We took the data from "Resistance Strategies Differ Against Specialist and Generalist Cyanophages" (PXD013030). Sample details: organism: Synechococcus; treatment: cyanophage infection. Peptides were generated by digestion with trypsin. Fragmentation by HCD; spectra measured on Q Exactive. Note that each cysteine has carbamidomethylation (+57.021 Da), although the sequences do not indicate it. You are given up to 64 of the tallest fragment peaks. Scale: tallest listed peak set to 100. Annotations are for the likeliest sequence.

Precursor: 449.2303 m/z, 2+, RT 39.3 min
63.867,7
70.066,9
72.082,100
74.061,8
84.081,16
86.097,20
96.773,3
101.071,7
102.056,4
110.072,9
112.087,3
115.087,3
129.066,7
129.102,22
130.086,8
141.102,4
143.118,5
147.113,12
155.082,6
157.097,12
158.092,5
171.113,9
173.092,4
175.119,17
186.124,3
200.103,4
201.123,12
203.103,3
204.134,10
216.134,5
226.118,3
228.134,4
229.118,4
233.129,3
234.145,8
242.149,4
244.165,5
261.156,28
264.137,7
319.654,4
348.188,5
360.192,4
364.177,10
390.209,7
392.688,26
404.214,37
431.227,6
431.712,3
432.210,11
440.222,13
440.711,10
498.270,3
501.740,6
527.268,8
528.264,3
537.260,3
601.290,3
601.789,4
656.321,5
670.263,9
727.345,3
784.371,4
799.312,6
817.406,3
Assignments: 175.119 y1, 390.209 y3, 527.268 y4, 264.137 y4^2+, 727.345 y6, 364.177 y6^2+, 784.371 y7, 392.688 y7^2+, 171.113 b2, 242.149 b3, 158.092 y1-17, 319.654 y5-18^2+, 143.118 a2, 440.222 precursor-18^2+, 86.097 Imm-L/I, 101.071 Imm-Q, 102.056 Imm-E, 110.072 Imm-H, 112.087 Imm-R-17
Putative peptide: LGAEHSQR
Confidence: confident, 98%
Mods: none | Molecular formula: C36H60N14O13 | Share of listed intensity explained: 27% | Bond coverage: 6 of 7 | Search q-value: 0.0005 | Observed mass: 896.446 Da | Peptide ends: one end was not made by the enzyme | Stretches of unproven order: S6-Q7